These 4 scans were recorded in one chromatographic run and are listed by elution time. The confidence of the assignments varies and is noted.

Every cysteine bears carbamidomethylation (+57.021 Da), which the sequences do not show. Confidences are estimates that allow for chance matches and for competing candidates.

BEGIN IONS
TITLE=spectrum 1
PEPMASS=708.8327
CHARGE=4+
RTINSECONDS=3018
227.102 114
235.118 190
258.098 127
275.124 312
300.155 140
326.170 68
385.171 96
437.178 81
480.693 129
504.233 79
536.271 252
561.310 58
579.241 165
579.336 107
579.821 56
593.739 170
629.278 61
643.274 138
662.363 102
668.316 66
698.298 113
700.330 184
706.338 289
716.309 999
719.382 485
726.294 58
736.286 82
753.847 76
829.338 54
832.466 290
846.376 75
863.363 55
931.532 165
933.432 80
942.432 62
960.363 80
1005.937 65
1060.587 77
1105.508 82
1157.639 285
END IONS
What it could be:
* HHQTPDPHQEEN[Deamidated]HSPEVIGTWSLR (65%)
* HHQTPDPHQ[Deamidated]EENHSPEVIGTWSLR (25%)
The fragments leave the site open.
Explained peaks for the leading candidate: y4 (561.310), y5 (662.363), y6 (719.382), y7 (832.466), y8 (931.532), y9 (1060.587), y10 (1157.639), y18+++ (706.338), b2 (275.124), b4 (504.233), b6 (716.309), b12++ (726.294), y16-NH3++ (933.432), b3-H2O (385.171), b6-H2O (698.298), b14-H2O++ (829.338), PE internal (227.102), PH internal (235.118), PEV internal (326.170), N[Deamidated]HSP internal (437.178), PHQEEN[Deamidated] internal (736.286)

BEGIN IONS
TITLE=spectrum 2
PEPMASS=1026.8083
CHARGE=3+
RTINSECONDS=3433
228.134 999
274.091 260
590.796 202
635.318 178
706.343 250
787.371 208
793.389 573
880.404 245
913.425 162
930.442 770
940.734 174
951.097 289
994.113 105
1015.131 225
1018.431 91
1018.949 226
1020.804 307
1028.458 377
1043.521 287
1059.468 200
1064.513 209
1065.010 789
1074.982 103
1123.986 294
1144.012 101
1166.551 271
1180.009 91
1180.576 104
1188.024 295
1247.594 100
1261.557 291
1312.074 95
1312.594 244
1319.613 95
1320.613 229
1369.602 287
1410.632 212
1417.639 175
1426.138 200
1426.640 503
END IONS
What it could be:
* VQIDTFKENEN[Deamidated]GEYTEHLHSASCQIK (95%)
* VQIDTFKEN[Deamidated]ENGEYTEHLHSASCQIK (5%)
The fragments leave the site open.
Explained peaks for the leading candidate: y5 (635.318), y6 (706.343), y7 (793.389), y8 (930.442), y9 (1043.521), y10 (1180.576), y10++ (590.796), y13++ (787.371), y15++ (880.404), y18++ (1059.468), y19++ (1123.986), y20++ (1188.024), y21++ (1261.557), y22++ (1312.074), y23++ (1369.602), y24++ (1426.138), y24+++ (951.097), b2 (228.134), b11 (1319.613), b17++ (1018.431), b18++ (1074.982), y8-NH3 (913.425), y24-NH3++ (1417.639), precursor-H2O+++ (1020.804), y24++ M+1 (1426.640)

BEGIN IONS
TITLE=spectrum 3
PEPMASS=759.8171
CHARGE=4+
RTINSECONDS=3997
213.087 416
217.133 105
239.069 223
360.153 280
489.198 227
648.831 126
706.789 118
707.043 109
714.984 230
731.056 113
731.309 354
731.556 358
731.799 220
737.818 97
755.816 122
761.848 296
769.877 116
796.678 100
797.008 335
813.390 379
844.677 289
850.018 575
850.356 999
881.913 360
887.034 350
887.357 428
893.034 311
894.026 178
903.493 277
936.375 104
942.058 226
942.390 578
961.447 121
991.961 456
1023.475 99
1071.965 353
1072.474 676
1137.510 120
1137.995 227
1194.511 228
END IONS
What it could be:
* DPFECNMCGYHSQDRYEFSSHITR (90%)
Explained peaks: y12++ (769.877), y13++ (813.390), y14++ (881.913), y16++ (991.961), y17++ (1071.965), y17+++ (714.984), y19++ (1194.511), y19+++ (796.678), y20+++ (850.018), y21+++ (893.034), y22+++ (942.058), y23++++ (731.056), b2 (213.087), b3 (360.153), b4 (489.198), y23++++ M+1 (731.309), y23++++ M+2 (731.556), y20+++ M+1 (850.356), y22+++ M+1 (942.390), y17++ M+1 (1072.474)

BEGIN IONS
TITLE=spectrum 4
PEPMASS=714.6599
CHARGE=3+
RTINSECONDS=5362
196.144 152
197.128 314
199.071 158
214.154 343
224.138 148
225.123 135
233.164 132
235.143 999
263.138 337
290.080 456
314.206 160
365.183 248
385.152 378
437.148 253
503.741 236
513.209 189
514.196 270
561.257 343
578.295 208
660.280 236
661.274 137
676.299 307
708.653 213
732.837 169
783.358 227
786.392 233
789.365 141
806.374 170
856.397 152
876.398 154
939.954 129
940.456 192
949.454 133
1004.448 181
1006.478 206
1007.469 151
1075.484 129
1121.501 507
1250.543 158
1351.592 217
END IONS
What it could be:
* QLCEFLTEN[Deamidated]GYAHNVSMK (99%)
Explained peaks: y3 (365.183), y5 (578.295), y7 (786.392), y8 (949.454), y9 (1006.478), y9++ (503.741), y10 (1121.501), y10++ (561.257), y11 (1250.543), y12 (1351.592), y12++ (676.299), y13++ (732.837), y14++ (806.374), b2-H2O (224.138), b2-NH3 (225.123), b3-NH3 (385.152), b4-H2O (513.209), b4-NH3 (514.196), b5-H2O (660.280), a2 (214.154), precursor-H2O+++ (708.653), CE internal (290.080), CEF internal (437.148)

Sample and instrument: Source species: Homo sapiens. Sample conditions: strain: K562; treatment: none (nuclear proteome); extract: nuclear extract, FASP digest; method: label-free, SAX fractionation; fraction: SAX pH 4. Protein digestion was performed with trypsin. Precursor fragmentation: HCD.